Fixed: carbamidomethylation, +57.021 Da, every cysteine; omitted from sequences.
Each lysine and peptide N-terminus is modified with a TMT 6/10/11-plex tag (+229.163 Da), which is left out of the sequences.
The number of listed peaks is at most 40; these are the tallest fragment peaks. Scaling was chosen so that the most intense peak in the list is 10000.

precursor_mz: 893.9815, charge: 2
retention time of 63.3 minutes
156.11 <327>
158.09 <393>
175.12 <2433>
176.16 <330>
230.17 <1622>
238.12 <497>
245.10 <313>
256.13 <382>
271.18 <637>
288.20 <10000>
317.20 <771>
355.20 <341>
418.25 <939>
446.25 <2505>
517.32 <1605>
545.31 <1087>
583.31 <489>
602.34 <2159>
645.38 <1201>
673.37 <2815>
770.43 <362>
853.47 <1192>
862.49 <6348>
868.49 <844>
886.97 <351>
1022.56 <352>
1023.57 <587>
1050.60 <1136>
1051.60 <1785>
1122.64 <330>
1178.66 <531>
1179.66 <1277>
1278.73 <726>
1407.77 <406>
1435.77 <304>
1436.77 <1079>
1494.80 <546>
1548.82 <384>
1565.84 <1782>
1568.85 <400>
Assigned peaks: 175.12 y1+; 288.20 y2+; 317.20 b1+; 446.25 b2+; 545.31 b3+; 602.34 b4+; 673.37 b5+; 770.43 b6+; 158.09 y1-NH3+; 271.18 y2-NH3+; 1050.60 y10-CH4SO+; 1178.66 y12-CH4SO+; 853.47 b7-CH4SO+; 1435.77 b13-CH4SO+; 418.25 a2+; 517.32 a3+; 645.38 a5+; 238.12 internal PGT-H2O; 245.10 internal PM[Oxidation]; 256.13 internal PGT; 355.20 internal PGTV; 583.31 internal PGTVID; 230.17 whole tag
Peptide candidates: {"SEVGAPM[Oxidation]PGTVIDIR": "98%"}
Mods: oxidation on M7 | Chemical formula: C74[13C]4H132N19[15N]O25S | Mass error: -0.7 ppm | Bond coverage: 8 of 14 | Observed mass: 1785.948 Da | Order not shown by the fragments: M7-D13

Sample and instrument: Organism(s): Drosophila melanogaster. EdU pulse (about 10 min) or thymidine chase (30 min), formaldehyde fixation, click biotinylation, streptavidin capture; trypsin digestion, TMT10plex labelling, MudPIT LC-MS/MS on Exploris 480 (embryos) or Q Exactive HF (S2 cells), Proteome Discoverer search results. Proteolysis was carried out with trypsin. The technique used to fragment the peptides was HCD.